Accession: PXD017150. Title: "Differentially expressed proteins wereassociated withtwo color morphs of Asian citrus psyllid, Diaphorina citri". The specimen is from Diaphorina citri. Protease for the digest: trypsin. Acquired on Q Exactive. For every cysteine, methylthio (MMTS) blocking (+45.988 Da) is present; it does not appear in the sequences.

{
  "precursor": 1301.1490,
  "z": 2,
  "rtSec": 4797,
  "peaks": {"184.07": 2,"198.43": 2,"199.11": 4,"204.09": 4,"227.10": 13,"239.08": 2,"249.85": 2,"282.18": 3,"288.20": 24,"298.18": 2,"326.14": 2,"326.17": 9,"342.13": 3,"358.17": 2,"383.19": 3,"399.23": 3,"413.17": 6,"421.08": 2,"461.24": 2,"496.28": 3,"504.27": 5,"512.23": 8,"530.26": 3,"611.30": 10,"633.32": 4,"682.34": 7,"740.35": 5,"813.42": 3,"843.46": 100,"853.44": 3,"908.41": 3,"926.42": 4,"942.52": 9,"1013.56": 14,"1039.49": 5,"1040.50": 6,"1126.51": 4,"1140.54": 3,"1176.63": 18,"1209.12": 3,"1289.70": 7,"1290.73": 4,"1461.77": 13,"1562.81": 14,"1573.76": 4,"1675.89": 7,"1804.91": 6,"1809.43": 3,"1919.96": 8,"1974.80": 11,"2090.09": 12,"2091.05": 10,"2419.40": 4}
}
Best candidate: ADPEVGLDELTGDIYAVPLETDIR
Probability correct: 99%
Formula: C114H181N27O42 | Theoretical neutral mass: 2600.2857 Da | Share of listed intensity explained: 80% | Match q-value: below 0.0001 | Residues the ladder does not order: A1-E4, G6-L7, G12-D13, P18-L19, T21-D22, I23-R24
Fragment ions: y2 (288.20), y4 (504.27), y5 (633.32), y7 (843.46), y8 (942.52), y9 (1013.56), y10 (1176.63), y11 (1289.70), y13 (1461.77), y14 (1562.81), y15 (1675.89), y16 (1804.91), y17 (1919.96), y19 (2090.09), b4 (413.17), b5 (512.23), b7 (682.34), b9 (926.42), b10 (1039.49), b11 (1140.54), b9-18 (908.41), int PE-28 (199.11), int PE (227.10), int PEV (326.17), int DPE (342.13), int EVGL (399.23), int PEVGL (496.28), int PEVGLD (611.30), b10 iso1 (1040.50)